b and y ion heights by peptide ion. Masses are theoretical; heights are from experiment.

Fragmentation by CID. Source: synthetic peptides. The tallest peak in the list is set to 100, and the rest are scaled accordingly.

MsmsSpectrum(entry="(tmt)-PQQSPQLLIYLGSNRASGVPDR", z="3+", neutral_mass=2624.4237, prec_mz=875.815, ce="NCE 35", peak_list={387.20: (4, "y3"), 455.28: (4, "b2"), 486.27: (1, "y4"), 543.29: (1, "y5"), 558.28: (2, "y11^2"), 583.34: (8, "b3"), 614.82: (2, "y12^2"), 630.32: (3, "y6"), 670.37: (13, "b4"), 696.35: (2, "y13^2"), 701.36: (6, "y7"), 752.90: (3, "y14^2"), 767.42: (2, "b5"), 809.44: (2, "y15^2"), 857.46: (9, "y8"), 865.98: (6, "y16^2"), 895.48: (9, "b6"), 930.01: (2, "y17^2"), 963.04: (6, "b15^2"), 971.50: (2, "y9"), 978.54: (14, "y18^2"), 998.56: (4, "b16^2"), 1008.57: (6, "b7"), 1022.05: (15, "y19^2"), 1042.08: (5, "b17^2"), 1058.53: (1, "y10"), 1070.59: (8, "b18^2"), 1086.08: (8, "y20^2"), 1115.56: (4, "y11"), 1120.12: (26, "b19^2"), 1121.65: (13, "b8"), 1150.11: (4, "y21^2"), 1168.65: (3, "b20^2"), 1226.16: (100, "b21^2"), 1228.64: (2, "y12"), 1234.74: (45, "b9"), 1397.80: (3, "b10"), 1510.88: (2, "b11")})

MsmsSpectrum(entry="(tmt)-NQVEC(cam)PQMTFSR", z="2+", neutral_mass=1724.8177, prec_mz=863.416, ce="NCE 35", peak_list={262.15: (3, "y2"), 344.21: (28, "b1"), 409.22: (8, "y3"), 472.27: (62, "b2"), 510.27: (17, "y4"), 571.34: (50, "b3"), 641.31: (21, "y5"), 691.81: (4, "y11^2"), 700.38: (100, "b4"), 769.37: (30, "y6"), 866.42: (2, "y7"), 1026.45: (99, "y8"), 1085.52: (32, "b7"), 1155.49: (68, "y9"), 1216.57: (23, "b8"), 1254.56: (39, "y10"), 1317.61: (10, "b9"), 1382.62: (13, "y11"), 1464.68: (3, "b10"), 1551.71: (9, "b11")})

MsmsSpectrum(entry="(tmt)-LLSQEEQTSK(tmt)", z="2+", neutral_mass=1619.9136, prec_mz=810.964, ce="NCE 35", peak_list={343.25: (60, "b1"), 376.28: (31, "y1"), 456.34: (55, "b2"), 463.31: (41, "y2"), 543.37: (28, "b3"), 564.36: (43, "y3"), 639.84: (3, "y9^2"), 671.43: (31, "b4"), 692.41: (49, "y4"), 800.47: (40, "b5"), 821.46: (43, "y5"), 929.51: (55, "b6"), 950.50: (41, "y6"), 1057.57: (31, "b7"), 1078.56: (25, "y7"), 1158.62: (19, "b8"), 1165.59: (100, "y8"), 1245.65: (17, "b9"), 1278.67: (74, "y9")})

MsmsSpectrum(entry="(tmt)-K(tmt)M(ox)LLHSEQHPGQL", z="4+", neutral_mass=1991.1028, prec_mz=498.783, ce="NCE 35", peak_list={260.16: (3, "y2"), 294.22: (1, "b1^2"), 344.83: (2, "y9^3"), 366.57: (9, "b5^3"), 367.74: (4, "b2^2"), 395.58: (4, "b6^3"), 404.70: (1, "y7^2"), 414.23: (52, "y4"), 420.22: (2, "y11^3"), 424.28: (6, "b3^2"), 438.59: (15, "b7^3"), 448.22: (6, "y8^2"), 469.23: (2, "y12^3"), 480.82: (17, "b4^2"), 481.28: (26, "b8^3"), 526.97: (100, "b9^3"), 549.35: (10, "b5^2"), 551.29: (4, "y5"), 559.32: (4, "b10^3"), 573.29: (2, "y10^2"), 578.32: (27, "b11^3"), 587.43: (1, "b1"), 592.86: (3, "b6^2"), 621.01: (36, "b12^3"), 629.83: (1, "y11^2"), 657.39: (8, "b7^2"), 679.35: (1, "y6"), 703.35: (2, "y12^2"), 721.42: (37, "b8^2"), 789.94: (3, "b9^2"), 808.39: (1, "y7"), 895.43: (2, "y8")})

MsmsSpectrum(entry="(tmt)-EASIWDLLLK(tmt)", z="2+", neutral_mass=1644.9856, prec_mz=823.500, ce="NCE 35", peak_list={359.21: (25, "b1"), 376.28: (56, "y1"), 430.25: (18, "b2"), 489.36: (50, "y2"), 517.28: (40, "b3"), 602.44: (43, "y3"), 630.37: (38, "b4"), 715.53: (100, "y4"), 816.45: (9, "b5"), 830.55: (14, "y5"), 931.47: (83, "b6"), 1016.63: (34, "y6"), 1044.56: (20, "b7"), 1129.72: (8, "y7"), 1157.64: (19, "b8"), 1216.75: (8, "y8"), 1270.72: (11, "b9"), 1287.79: (6, "y9")})

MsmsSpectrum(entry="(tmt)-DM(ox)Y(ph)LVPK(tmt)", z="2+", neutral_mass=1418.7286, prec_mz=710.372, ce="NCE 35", peak_list={345.20: (15, "b1"), 376.28: (9, "y1"), 473.33: (100, "y2"), 492.23: (2, "b2"), 572.40: (6, "y3"), 685.48: (4, "y4"), 735.26: (2, "b3"), 848.35: (11, "b4"), 928.51: (4, "y5"), 947.41: (71, "b5"), 1044.47: (2, "b6"), 1075.55: (11, "y6")})

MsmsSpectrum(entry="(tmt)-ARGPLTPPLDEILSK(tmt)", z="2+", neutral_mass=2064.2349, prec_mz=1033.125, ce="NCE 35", peak_list={376.28: (25, "y1"), 457.31: (10, "b2"), 463.31: (25, "y2"), 514.33: (4, "b3"), 576.39: (19, "y3"), 624.37: (13, "b10^2"), 688.89: (12, "b11^2"), 689.48: (19, "y4"), 724.47: (8, "b5"), 727.94: (4, "y11^2"), 745.43: (6, "b12^2"), 801.97: (12, "b13^2"), 804.97: (2, "y13^2"), 818.52: (85, "y5"), 825.51: (19, "b6"), 845.49: (6, "b14^2"), 883.02: (6, "y14^2"), 922.57: (4, "b7"), 933.55: (15, "y6"), 1046.63: (4, "y7"), 1132.70: (6, "b9"), 1143.68: (8, "y8"), 1240.73: (67, "y9"), 1247.73: (100, "b10"), 1341.78: (10, "y10"), 1376.77: (13, "b11"), 1489.86: (8, "b12"), 1551.92: (6, "y12"), 1602.94: (13, "b13"), 1608.94: (12, "y13"), 1689.97: (8, "b14")})

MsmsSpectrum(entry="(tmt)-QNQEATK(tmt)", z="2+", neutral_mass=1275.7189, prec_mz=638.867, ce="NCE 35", peak_list={358.23: (43, "b1"), 376.28: (48, "y1"), 460.26: (2, "y6^2"), 472.27: (28, "b2"), 477.32: (39, "y2"), 548.36: (72, "y3"), 600.33: (35, "b3"), 677.40: (37, "y4"), 729.37: (69, "b4"), 800.41: (35, "b5"), 805.46: (18, "y5"), 901.46: (30, "b6"), 919.50: (100, "y6")})

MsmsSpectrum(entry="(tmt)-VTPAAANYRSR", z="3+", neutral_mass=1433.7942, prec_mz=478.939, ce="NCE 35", peak_list={175.12: (19, "y1"), 209.63: (1, "y3^2"), 262.15: (21, "y2"), 291.16: (11, "y4^2"), 329.24: (21, "b1"), 348.18: (9, "y5^2"), 383.70: (11, "y6^2"), 418.25: (10, "y3"), 419.22: (15, "y7^2"), 430.29: (68, "b2"), 454.74: (6, "y8^2"), 503.26: (40, "y9^2"), 527.34: (4, "b3"), 553.79: (44, "y10^2"), 581.32: (19, "y4"), 587.33: (43, "b9^2"), 598.38: (100, "b4"), 630.85: (40, "b10^2"), 669.41: (77, "b5"), 695.36: (11, "y5"), 740.45: (22, "b6"), 766.40: (6, "y6"), 837.43: (4, "y7"), 854.49: (10, "b7"), 1005.52: (5, "y9"), 1017.56: (1, "b8")})

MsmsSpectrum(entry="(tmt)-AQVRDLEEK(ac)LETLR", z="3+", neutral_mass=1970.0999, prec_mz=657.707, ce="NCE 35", peak_list={288.20: (3, "y2"), 301.21: (5, "b1"), 342.72: (11, "b4^2"), 389.25: (29, "y3"), 400.23: (33, "b5^2"), 401.25: (17, "y6^2"), 429.27: (11, "b2"), 456.78: (4, "b6^2"), 465.77: (1, "y7^2"), 518.29: (14, "y4"), 521.30: (38, "b7^2"), 528.33: (9, "b3"), 530.29: (4, "y8^2"), 585.82: (52, "b8^2"), 586.83: (9, "y9^2"), 631.38: (21, "y5"), 644.34: (8, "y10^2"), 670.87: (45, "b9^2"), 722.39: (5, "y11^2"), 727.41: (35, "b10^2"), 771.93: (5, "y12^2"), 791.94: (100, "b11^2"), 799.46: (5, "b5"), 801.48: (33, "y6"), 835.96: (6, "y13^2"), 842.46: (42, "b12^2"), 899.00: (11, "b13^2"), 912.55: (6, "b6"), 930.53: (25, "y7"), 1041.59: (4, "b7"), 1059.57: (7, "y8"), 1170.63: (8, "b8"), 1172.65: (17, "y9"), 1287.68: (3, "y10"), 1340.74: (1, "b9")})

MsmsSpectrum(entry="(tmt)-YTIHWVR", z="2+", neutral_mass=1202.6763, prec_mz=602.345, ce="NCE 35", peak_list={175.12: (18, "y1"), 274.19: (4, "y2"), 372.72: (62, "b4^2"), 393.23: (24, "b1"), 406.23: (2, "y6^2"), 460.27: (21, "y3"), 465.76: (76, "b5^2"), 494.28: (34, "b2"), 515.29: (44, "b6^2"), 597.33: (9, "y4"), 607.37: (33, "b3"), 710.41: (18, "y5"), 744.42: (100, "b4"), 811.46: (58, "y6"), 930.50: (32, "b5"), 1029.57: (52, "b6")})

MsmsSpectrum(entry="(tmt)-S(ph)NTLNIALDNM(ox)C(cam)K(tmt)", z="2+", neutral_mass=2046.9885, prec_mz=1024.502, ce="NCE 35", peak_list={376.28: (13, "y1"), 397.17: (12, "b1"), 511.21: (3, "b2"), 536.31: (8, "y2"), 605.31: (1, "y8^2"), 612.26: (16, "b3"), 662.33: (4, "y9^2"), 683.34: (23, "y3"), 718.88: (2, "y10^2"), 725.34: (12, "b4"), 769.40: (1, "y11^2"), 797.38: (100, "y4"), 826.42: (7, "y12^2"), 839.39: (29, "b5"), 912.41: (38, "y5"), 952.47: (91, "b6"), 1025.50: (1, "y6"), 1096.53: (58, "y7"), 1136.59: (24, "b8"), 1209.62: (13, "y8"), 1251.62: (76, "b9"), 1323.66: (30, "y9"), 1365.66: (3, "b10"), 1436.74: (10, "y10"), 1512.70: (2, "b11"), 1537.79: (7, "y11"), 1651.83: (15, "y12"), 1672.73: (5, "b12")})